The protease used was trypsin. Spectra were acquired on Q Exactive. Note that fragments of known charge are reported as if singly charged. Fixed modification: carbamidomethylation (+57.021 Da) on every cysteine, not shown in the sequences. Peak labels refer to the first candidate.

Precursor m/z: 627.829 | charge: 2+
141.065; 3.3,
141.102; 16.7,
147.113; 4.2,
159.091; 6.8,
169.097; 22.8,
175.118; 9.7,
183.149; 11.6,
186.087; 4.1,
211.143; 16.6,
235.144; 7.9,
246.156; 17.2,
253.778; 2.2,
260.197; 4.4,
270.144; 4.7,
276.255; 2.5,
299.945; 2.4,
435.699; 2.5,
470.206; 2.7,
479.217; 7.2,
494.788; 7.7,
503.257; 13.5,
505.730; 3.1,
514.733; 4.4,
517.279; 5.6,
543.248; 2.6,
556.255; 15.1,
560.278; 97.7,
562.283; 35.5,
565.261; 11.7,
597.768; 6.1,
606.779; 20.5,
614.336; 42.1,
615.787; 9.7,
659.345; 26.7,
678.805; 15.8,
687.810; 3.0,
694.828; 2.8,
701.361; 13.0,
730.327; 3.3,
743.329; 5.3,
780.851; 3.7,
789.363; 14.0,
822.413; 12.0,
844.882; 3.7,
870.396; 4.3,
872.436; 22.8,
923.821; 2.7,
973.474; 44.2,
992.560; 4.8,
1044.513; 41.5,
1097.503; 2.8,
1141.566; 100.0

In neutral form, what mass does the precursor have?
1253.643 Da; that is (m/z − 1.00728) times 2.

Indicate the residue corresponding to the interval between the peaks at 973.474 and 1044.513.
Gap of 71.039 observed, consistent with residue mass 71.037 for alanine (A).

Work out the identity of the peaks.
147.113 → y1 +K
260.197 → y2 +L
517.279 → y4 +PC
614.336 → y5 +P
701.361 → y6 +S
872.436 → y8 +GN
973.474 → y9 +T
1044.513 → y10 +A
1141.566 → y11 +P
211.143 → b2 +IP
562.283 → y11-H2O^2
183.149 → a2
141.102 → int PA-CO
169.097 → int PA
270.144 → int PAT

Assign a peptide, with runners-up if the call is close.
  IPATGNSPPCLK | 99%

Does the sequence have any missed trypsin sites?
No, none.

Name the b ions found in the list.
b2.

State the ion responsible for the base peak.
You are looking at y11 at m/z 1141.566, which corresponds to the last 11 residues (PATGNSPPCLK), charge 1+.

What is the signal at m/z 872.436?
Peak at m/z 872.436, assigned y8: the last 8 residues (GNSPPCLK), charge 1+.